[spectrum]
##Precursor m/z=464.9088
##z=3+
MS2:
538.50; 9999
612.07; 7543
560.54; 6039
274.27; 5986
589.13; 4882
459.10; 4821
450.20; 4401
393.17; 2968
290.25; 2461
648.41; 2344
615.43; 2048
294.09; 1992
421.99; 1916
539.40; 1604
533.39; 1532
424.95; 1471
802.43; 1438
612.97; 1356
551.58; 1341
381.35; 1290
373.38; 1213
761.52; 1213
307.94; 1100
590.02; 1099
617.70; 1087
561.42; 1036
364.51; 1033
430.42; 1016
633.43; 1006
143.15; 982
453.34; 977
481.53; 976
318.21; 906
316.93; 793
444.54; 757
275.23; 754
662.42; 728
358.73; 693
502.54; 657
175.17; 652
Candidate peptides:
1) (+57.02)-LFNLSKEDDVR [80%]
Neutral mass: 1391.705 Da
Assigned peaks:
143.15 → a1
175.17 → y1
274.27 → y2
290.25 → a2
318.21 → b2
381.35 → y6²⁺
424.95 → y7²⁺
459.10 → prec-H2O³⁺
481.53 → y8²⁺
538.50 → y9²⁺
560.54 → b9²⁺
612.07 → y10²⁺
633.43 → y5
761.52 → y6

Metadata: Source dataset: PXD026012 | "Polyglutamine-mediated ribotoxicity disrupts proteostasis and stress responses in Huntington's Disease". Organisms in this study: Homo sapiens and Mus musculus. Recorded for this sample: method: CID, ion trap MS/MS peak list (MaxQuant). Proteolysis was carried out with trypsin. Fragment tolerance: 0.5 m/z.